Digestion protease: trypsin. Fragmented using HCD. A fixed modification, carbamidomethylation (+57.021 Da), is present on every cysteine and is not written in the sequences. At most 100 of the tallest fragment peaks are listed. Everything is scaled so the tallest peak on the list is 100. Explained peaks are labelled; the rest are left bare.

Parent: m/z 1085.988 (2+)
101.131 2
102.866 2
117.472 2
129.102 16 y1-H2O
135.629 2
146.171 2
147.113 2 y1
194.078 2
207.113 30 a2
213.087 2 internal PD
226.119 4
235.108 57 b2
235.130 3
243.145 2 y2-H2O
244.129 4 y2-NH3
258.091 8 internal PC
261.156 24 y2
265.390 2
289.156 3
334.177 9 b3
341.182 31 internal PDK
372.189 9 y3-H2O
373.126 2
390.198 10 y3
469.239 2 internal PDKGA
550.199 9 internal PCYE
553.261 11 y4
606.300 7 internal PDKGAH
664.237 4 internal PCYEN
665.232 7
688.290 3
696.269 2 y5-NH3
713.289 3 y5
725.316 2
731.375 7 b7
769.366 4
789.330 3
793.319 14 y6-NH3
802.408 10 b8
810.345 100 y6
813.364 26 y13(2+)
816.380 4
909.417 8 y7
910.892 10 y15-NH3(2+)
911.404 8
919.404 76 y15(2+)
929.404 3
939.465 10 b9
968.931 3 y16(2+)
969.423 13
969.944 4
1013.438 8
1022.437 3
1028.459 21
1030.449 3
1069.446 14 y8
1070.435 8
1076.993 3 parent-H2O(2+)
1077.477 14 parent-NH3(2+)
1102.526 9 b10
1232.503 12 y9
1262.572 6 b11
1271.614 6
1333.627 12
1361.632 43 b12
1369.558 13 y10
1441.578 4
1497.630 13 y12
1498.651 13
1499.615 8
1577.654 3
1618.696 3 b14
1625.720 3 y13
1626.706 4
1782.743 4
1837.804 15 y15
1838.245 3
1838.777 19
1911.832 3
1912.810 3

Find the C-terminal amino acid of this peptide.
The residue is lysine (K).

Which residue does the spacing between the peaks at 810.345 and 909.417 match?
The spacing of 99.072 matches valine (V), whose residue mass is 99.068.

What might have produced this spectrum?
SFVPDKGAHYCVPCYENK
Estimated confidence: 0.99

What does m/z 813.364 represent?
m/z 813.364 is y13(2+): the last 13 residues (KGAHYCVPCYENK), charge 2+.

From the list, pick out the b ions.
b2, b3, b7, b8, b9, b10, b11, b12 and b14.